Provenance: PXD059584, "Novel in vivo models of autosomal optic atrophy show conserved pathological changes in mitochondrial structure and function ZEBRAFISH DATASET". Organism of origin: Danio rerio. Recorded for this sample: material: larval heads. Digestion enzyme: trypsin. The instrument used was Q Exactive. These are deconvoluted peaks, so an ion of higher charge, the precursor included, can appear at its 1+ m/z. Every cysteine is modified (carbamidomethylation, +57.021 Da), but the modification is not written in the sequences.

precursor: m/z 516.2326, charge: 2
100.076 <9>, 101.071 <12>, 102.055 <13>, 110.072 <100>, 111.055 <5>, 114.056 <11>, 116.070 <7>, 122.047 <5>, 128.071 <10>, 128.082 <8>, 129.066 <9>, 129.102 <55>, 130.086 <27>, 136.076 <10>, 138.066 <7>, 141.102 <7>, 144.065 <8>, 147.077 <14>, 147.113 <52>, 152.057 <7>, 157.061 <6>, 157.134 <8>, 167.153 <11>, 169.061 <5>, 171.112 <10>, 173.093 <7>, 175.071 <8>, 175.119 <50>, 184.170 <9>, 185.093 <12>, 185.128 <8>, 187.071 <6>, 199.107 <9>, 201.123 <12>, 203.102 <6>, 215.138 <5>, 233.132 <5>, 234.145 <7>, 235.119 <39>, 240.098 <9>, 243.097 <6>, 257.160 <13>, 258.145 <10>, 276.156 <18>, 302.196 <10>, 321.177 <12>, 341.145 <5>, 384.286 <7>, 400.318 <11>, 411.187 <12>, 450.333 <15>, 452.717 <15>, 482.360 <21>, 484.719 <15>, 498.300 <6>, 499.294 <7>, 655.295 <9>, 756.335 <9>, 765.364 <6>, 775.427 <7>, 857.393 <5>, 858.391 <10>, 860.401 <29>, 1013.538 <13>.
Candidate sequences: {"SSTTTYDEK": "98%"}
Modifications: none
Chemical formula: C42H66N10O20
Monoisotopic mass: 1030.4455 Da
Precursor error: +5.0 ppm
Explained intensity: 27%
Backbone bonds with an ion: 5 of 8
Source protein: Carbonic anhydrase (ca2, A0A8M1PBD2)
Residues: 35-43
Stretches of unproven order: T5-D7
Marked peaks: 147.11 y1+; 276.16 y2+; 655.30 y5+; 756.34 y6+; 857.39 y7+; 175.07 b2+; 129.10 y1-H2O+; 130.09 y1-NH3+; 258.15 y2-H2O+; 157.06 b2-H2O+; 147.08 a2+; 102.06 imm. E; 136.08 imm. Y